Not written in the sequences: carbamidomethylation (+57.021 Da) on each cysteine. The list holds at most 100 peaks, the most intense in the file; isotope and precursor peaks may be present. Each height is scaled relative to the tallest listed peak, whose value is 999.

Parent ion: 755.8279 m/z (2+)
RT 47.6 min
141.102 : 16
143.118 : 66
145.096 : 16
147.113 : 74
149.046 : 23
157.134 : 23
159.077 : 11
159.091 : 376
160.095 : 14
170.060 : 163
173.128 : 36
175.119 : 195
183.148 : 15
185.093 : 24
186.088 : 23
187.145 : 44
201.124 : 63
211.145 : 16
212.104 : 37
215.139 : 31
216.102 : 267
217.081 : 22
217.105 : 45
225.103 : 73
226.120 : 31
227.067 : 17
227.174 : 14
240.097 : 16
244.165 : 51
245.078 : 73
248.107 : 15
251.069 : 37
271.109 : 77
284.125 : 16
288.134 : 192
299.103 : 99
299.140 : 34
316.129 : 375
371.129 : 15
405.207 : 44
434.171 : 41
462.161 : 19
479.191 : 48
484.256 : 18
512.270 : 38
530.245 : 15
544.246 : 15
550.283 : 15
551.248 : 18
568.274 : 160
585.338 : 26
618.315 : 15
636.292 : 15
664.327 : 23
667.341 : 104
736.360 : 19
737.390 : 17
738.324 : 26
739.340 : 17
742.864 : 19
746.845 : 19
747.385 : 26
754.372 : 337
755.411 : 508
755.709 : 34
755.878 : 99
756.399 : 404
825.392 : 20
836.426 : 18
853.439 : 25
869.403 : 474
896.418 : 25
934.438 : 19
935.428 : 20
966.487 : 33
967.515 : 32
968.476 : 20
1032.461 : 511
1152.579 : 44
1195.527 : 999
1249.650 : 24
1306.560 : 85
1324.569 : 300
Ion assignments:
- 175.119: y1
- 405.207: y3
- 568.274: y4
- 667.341: y5
- 869.403: y7
- 1032.461: y8
- 1195.527: y9
- 1324.569: y10
- 316.129: b2
- 479.191: b3
- 551.248: y4-NH3
- 736.360: y6-H2O
- 1306.560: y10-H2O
- 288.134: a2
- 159.091: imm W
- 160.095: imm W M+1
Peptide call: WEYYDSVYTER (confidence 99%)
Formula: C70H91N15O23
Monoisotopic mass: 1509.6412 Da
Explained intensity: 52%
Backbone bonds with an ion: 8 of 10
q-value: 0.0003
Source protein: Dipeptidyl peptidase 4 (DPP4, P27487)
Organism: Homo sapiens
Neutral mass: 1509.641 Da

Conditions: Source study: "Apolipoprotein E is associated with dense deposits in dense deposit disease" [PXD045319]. The sample was sourced from Homo sapiens. Protease for the digest: trypsin.